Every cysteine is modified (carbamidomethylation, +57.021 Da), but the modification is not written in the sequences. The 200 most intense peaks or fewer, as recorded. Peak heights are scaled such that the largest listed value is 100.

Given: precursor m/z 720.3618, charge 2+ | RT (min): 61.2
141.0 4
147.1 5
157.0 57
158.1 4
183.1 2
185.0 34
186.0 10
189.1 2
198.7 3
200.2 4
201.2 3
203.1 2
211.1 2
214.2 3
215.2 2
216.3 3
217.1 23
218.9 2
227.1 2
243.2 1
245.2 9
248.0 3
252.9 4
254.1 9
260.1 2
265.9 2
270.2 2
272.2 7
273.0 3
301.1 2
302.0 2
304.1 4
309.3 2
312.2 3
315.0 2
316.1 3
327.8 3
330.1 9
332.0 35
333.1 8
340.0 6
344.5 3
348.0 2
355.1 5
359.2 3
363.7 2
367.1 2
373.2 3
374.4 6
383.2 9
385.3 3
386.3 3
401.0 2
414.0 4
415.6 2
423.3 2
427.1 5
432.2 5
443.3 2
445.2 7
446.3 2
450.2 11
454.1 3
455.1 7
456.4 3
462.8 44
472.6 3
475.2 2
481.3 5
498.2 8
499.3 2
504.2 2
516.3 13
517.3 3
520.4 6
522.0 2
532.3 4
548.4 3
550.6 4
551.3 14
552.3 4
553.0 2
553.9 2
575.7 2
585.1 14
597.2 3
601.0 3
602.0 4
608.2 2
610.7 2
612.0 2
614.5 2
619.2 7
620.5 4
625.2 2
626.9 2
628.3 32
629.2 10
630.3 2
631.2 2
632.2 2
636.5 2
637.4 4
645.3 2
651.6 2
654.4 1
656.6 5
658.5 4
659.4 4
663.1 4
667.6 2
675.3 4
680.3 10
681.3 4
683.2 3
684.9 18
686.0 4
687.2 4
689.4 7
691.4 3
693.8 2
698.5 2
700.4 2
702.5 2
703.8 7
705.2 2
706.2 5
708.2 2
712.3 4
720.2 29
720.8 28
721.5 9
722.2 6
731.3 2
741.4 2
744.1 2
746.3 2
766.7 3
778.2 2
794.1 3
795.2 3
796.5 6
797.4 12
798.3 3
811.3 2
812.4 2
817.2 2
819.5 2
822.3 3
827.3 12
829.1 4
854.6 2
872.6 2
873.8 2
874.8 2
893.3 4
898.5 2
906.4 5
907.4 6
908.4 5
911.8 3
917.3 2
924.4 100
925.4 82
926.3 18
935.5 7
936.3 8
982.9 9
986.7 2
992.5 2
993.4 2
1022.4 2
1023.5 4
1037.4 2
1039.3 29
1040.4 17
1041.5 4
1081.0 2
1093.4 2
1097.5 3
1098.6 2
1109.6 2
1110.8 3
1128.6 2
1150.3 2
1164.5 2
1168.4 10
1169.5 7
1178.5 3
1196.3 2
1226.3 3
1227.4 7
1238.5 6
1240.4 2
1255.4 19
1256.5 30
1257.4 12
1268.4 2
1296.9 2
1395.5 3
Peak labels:
- 147.1: y1 +K
- 450.2: y3 +FR
- 551.3: y4 +T
- 680.3: y5 +E
- 827.3: y6 +F
- 924.4: y7 +P
- 462.8: y7²⁺
- 1039.3: y8 +D
- 1168.4: y9 +E
- 1255.4: y10 +S
- 628.3: y10²⁺
- 684.9: y11²⁺ +L
- 185.0: b2 +AL
- 401.0: b4 +SE
- 516.3: b5 +D
- 906.4: y7-H2O
- 1022.4: y8-NH3
- 254.1: b3-H2O
- 383.2: b4-H2O
- 498.2: b5-H2O
- 157.0: a2
- 373.2: a4
- 499.3: b5-H2O isotope
- 517.3: b5 isotope
- 552.3: y4 isotope
- 681.3: y5 isotope
- 1040.4: y8 isotope
- 1169.5: y9 isotope
Shortlist:
- ALSEDPFETFRK (99%)
Mods: none; Elemental formula: C65H98N16O21; Monoisotopic mass: 1438.7092 Da; Mass error: -0.1 ppm; Explained intensity: 37%; Bond coverage: 10 of 11; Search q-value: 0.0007; Taxon: Filifactor alocis; Neutral mass: 1438.709 Da

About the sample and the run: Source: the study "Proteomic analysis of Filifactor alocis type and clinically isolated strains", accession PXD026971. The origin of the sample is Filifactor alocis. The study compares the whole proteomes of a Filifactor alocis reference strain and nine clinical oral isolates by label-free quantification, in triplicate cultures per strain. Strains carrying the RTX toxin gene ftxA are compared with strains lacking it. Protein digestion was performed with trypsin. Mass spectrometer: Orbitrap Fusion. Fragmentation method: HCD. Fragment tolerance: 0.5 m/z.